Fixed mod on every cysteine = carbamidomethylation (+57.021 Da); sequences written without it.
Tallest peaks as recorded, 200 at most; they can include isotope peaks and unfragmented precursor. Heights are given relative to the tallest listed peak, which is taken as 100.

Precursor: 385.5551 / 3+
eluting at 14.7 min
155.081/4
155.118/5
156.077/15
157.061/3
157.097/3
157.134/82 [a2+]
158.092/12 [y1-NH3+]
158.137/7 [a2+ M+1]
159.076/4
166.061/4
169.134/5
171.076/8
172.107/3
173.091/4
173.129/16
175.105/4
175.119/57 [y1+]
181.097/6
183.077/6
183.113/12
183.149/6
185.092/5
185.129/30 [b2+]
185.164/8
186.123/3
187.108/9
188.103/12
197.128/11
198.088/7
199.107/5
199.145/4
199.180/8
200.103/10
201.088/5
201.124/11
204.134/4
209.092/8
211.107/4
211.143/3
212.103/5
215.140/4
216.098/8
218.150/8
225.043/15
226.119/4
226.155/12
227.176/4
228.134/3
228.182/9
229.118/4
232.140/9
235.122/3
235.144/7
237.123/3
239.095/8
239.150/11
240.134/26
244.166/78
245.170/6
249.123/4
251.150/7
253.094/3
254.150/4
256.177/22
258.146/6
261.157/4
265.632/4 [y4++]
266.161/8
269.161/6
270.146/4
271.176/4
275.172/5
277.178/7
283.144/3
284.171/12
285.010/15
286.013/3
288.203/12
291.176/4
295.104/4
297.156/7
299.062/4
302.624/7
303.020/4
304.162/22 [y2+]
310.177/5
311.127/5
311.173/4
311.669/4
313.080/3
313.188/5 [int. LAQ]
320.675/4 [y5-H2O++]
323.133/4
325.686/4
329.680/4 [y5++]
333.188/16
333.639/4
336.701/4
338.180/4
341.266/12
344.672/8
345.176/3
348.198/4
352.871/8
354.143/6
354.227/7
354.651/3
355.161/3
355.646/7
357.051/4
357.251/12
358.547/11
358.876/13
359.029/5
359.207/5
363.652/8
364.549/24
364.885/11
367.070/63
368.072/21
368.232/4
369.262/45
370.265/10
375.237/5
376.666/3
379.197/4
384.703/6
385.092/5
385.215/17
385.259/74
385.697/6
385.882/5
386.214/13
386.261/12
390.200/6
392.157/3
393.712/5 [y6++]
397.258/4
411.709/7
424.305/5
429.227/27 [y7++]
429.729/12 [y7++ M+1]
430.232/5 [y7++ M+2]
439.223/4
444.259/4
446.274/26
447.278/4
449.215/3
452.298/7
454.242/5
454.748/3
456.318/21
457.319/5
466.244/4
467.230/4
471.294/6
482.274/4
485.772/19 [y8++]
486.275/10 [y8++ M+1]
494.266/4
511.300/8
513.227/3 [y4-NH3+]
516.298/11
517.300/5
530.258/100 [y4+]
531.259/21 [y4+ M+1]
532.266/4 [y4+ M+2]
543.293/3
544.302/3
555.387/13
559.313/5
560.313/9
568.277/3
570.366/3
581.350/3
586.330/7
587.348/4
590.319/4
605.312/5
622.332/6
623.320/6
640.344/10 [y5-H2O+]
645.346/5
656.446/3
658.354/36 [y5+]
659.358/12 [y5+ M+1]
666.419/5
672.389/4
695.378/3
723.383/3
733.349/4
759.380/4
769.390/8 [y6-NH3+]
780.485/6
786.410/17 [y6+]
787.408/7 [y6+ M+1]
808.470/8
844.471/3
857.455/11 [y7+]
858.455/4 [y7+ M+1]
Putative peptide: ALLAQKPEER
Posterior probability: 99%
Modified residues: none
Calculated mass: 1153.6455 Da
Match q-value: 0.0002
Probable co-eluting peptide: RVLM[Oxidation]ENIHK, charge 3, m/z 385.88; its peaks: 256.177 b2+, 284.171 y2+, 369.262 b3+, 397.258 y3+, 511.300 y4+, 516.298 b4+, 759.380 b6+

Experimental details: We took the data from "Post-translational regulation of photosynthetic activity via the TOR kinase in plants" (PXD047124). The sample was sourced from Nicotiana benthamiana. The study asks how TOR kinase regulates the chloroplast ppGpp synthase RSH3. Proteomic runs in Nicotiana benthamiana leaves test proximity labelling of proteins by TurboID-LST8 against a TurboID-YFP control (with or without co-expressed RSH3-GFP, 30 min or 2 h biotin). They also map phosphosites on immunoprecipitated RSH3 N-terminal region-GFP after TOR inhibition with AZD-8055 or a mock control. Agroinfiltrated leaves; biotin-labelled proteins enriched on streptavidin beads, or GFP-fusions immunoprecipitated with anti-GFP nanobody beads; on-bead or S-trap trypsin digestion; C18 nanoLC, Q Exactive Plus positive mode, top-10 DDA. The protease here was trypsin. Fragmentation by HCD.